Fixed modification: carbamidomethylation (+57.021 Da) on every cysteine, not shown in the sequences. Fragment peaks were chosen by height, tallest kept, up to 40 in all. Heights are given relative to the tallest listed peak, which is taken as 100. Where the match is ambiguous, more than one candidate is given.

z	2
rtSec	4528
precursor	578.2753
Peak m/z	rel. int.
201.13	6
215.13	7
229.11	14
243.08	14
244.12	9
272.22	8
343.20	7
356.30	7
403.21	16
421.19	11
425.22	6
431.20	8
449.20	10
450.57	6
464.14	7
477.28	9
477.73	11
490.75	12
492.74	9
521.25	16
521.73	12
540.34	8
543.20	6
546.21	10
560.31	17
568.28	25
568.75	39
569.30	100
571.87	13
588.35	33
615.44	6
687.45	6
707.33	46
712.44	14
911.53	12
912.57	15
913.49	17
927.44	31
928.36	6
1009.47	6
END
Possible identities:
1. LDGYWM[Oxidation]NIK	99%
PTMs: oxidation on M6
Elemental formula: C53H78N12O15S
Calculated mass: 1154.5430 Da
Precursor mass error: -6.0 ppm
Bond coverage: 5 of 8
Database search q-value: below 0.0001
Species: Prymnesium parvum
Order taken from the database: G3-Y4, M6-I8
Explained peaks: 201.13 a2, 229.11 b2, 243.08 y2-17, 356.30 y3-18, 421.19 a4, 431.20 b4-18, 449.20 b4, 464.14 y7(2+), 521.25 y4, 521.73 y8(2+), 569.30 precursor-18(2+), 707.33 y5, 927.44 y7, 928.36 y7 iso1, 1009.47 b8

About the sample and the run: Organism(s): Prymnesium parvum. Cleaved with trypsin. Run on Orbitrap Fusion, fragmented with CID. Low-resolution MS/MS; allow 0.5 m/z on fragment masses.